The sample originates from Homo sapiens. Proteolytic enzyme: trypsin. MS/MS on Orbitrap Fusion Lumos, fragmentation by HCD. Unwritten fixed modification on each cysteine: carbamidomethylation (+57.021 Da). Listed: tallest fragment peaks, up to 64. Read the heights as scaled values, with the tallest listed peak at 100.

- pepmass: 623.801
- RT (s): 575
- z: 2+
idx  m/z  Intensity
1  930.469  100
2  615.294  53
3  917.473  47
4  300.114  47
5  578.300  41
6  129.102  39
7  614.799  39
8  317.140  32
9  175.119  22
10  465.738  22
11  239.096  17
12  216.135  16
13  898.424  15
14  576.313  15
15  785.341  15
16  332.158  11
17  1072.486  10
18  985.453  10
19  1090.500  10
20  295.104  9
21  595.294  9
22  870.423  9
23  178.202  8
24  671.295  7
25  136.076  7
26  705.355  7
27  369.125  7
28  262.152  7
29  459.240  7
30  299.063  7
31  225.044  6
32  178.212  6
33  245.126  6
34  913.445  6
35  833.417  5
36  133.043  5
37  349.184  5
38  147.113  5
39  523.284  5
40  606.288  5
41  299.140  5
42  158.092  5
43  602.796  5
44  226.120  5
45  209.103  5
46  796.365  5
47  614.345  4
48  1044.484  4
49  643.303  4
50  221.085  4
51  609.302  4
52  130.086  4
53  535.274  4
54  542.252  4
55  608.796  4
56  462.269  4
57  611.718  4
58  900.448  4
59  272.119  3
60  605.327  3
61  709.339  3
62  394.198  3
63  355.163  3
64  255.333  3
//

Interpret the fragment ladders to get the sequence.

Neutral precursor mass: 1245.587 Da, from m/z 623.801 at charge 2+.

y series, C-terminal residue first, counted from water plus a proton (19.018):
y1 175.119: +156.101 = R
y2 262.152: +87.033 = S
y3 349.184: +87.032 = S
y4 462.269: +113.085 = L/I
y5 576.313: +114.044 = N
y6 705.355: +129.042 = E
y7 833.417: +128.062 = Q
y8 930.469: +97.052 = P
Remaining mass between the last y ion and MH+: 316.13 = a gap (could be C(+57.02) + R, in either order)

Series: b; read from: N-terminus; start: a proton (1.007):
b2 317.140: +316.133 = a gap (could be C(+57.02) + R, in either order)
b4 542.252: +225.112 = a gap (could be P + Q, in either order)
b5 671.295: +129.043 = E
b6 785.341: +114.046 = N
b7 898.424: +113.083 = L/I
b8 985.453: +87.029 = S
b9 1072.486: +87.033 = S
Last b ion to whole peptide (MH+, less water): 156.10 = R

That gives <gap 316.133>PQENLSSR; these steps do not settle the rest. L is written for L/I.

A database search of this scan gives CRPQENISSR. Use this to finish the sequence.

316.133: C[Carbamidomethyl]R, 316.132 by calculation
Whole peptide: calculated 1245.588 Da, measured 1245.587.

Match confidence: 99%
Fragment assignments: a1 at 133.043 | y1-NH3 at 158.092 | y1 at 175.119 | PQ internal at 226.120 | y2-NH3 at 245.126 | y2 at 262.152 | b2-NH3 at 300.114 | b2 at 317.140 | y3-NH3 at 332.158 | y3 at 349.184 | PQE internal at 355.163 | y4 at 462.269 | y8^2 at 465.738 | y9-NH3^2 at 535.274 | b4 at 542.252 | y5 at 576.313 | p-H2O^2 at 614.799 | p-NH3^2 at 615.294 | a5 at 643.303 | b5 at 671.295 | y6 at 705.355 | b6 at 785.341 | y7 at 833.417 | a7 at 870.423 | b7 at 898.424 | y8-NH3 at 913.445 | y8 at 930.469 | b8 at 985.453 | b9 at 1072.486